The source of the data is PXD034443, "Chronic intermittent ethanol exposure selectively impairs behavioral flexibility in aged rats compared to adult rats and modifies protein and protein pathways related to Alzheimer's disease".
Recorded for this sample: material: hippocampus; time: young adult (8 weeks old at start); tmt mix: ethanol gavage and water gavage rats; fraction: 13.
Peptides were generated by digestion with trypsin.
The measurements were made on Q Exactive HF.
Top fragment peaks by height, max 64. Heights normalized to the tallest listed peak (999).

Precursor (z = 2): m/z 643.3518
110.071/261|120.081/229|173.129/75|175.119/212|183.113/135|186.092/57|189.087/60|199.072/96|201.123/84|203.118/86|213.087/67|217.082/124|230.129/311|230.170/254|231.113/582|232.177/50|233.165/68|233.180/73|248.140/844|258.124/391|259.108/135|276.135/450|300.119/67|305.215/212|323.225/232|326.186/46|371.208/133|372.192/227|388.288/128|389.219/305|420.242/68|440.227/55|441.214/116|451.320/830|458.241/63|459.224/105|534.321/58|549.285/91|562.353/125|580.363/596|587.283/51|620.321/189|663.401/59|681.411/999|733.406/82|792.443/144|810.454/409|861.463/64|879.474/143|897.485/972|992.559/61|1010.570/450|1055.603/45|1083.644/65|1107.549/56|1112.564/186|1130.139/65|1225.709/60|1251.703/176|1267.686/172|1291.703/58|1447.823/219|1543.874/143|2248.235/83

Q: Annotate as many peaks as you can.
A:
| m/z | ion |
|---|---|
| 451.320 | y1 +K(+304.21) |
| 580.363 | y2 +E |
| 681.411 | y3 +T |
| 810.454 | y4 +E |
| 897.485 | y5 +S |
| 1010.570 | y6 +L |
| 276.135 | b2 +QF |
| 389.219 | b3 +L |
| 562.353 | y2-H2O |
| 663.401 | y3-H2O |
| 792.443 | y4-H2O |
| 879.474 | y5-H2O |
| 992.559 | y6-H2O |
| 258.124 | b2-H2O |
| 259.108 | b2-NH3 |
| 371.208 | b3-H2O |
| 372.192 | b3-NH3 |
| 458.241 | b4-H2O |
| 459.224 | b4-NH3 |
| 587.283 | b5-H2O |
| 248.140 | a2 |
| 173.129 | internal LS-CO |
| 183.113 | internal LS-H2O |
| 189.087 | internal SE-CO |
| 199.072 | internal SE-H2O |
| 201.123 | internal LS |
| 217.082 | internal SE |
| 120.081 | immonium F |
| 305.215 | cleaved tag |

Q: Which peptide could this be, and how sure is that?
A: QFLSETEK(+304.21) - secure, 99%